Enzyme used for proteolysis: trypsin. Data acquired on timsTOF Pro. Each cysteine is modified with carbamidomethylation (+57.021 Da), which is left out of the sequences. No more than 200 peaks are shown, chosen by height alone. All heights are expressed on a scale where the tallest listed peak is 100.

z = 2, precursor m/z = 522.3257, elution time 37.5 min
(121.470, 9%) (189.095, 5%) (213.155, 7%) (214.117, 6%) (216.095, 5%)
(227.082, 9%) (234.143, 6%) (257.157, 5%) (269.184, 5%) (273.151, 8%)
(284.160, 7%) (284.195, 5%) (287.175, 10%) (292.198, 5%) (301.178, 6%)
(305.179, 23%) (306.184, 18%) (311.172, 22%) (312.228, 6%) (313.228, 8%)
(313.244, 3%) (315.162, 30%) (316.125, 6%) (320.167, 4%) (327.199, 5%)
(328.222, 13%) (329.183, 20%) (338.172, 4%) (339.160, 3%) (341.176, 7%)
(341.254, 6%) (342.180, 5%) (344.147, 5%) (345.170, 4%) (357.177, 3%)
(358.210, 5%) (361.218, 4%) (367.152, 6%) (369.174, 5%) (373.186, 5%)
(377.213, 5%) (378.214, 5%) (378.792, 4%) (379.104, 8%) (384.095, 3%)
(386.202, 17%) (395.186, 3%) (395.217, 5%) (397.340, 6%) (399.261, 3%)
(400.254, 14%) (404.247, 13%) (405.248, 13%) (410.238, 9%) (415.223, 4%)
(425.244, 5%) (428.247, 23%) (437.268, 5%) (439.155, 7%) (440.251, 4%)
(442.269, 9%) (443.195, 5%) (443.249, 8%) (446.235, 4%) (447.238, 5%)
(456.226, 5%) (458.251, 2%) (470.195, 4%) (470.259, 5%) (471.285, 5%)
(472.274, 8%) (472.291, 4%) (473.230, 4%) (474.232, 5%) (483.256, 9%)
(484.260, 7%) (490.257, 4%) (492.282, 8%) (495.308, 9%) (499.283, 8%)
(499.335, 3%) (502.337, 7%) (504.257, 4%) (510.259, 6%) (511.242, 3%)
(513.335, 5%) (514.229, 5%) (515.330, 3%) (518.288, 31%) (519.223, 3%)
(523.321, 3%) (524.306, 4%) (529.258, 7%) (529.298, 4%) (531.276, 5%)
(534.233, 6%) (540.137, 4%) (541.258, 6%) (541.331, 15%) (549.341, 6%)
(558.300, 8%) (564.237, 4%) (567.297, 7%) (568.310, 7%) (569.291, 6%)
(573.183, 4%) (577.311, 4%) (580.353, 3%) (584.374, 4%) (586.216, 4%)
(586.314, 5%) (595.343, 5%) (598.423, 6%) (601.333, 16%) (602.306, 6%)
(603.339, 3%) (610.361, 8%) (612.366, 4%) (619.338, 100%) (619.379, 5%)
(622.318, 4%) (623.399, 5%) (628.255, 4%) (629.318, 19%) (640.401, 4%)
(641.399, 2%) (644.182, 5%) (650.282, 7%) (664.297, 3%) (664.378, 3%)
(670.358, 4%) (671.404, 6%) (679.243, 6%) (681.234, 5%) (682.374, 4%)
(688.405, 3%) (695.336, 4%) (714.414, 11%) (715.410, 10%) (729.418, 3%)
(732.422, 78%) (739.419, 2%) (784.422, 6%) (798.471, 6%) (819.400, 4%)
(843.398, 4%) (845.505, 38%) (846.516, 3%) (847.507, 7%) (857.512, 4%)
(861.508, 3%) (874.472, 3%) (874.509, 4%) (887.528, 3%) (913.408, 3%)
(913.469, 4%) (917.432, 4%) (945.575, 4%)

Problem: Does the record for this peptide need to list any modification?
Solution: Nope.

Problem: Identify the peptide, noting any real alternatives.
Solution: VVIITNVASK
P(correct): 99%

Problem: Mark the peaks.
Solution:
234.143  y2
305.179  y3
311.172  internal ITN-H2O
312.228  b3
315.162  internal TNV
328.222  internal IIT
329.183  internal ITN
386.202  internal TNVA
404.247  y4
428.247  internal ITNV
518.288  y5
601.333  y6-H2O
602.306  y6-NH3
619.338  y6
640.401  b6
641.399  b6 isotope
714.414  y7-H2O
732.422  y7
845.505  y8
846.516  y8 isotope

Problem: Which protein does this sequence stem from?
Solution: phospholipid-hydroperoxide glutathione peroxidase (LOC109071199, A0A9Q9XQJ5, Cyprinus carpio), residues 57 to 66 (not unique: other genes encoding it, 4).

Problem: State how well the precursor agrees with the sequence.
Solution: The calculated value is m/z 522.3266, and the resulting error is -1.7 ppm.

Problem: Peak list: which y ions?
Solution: y2, y3, y4, y5, y6, y7 and y8.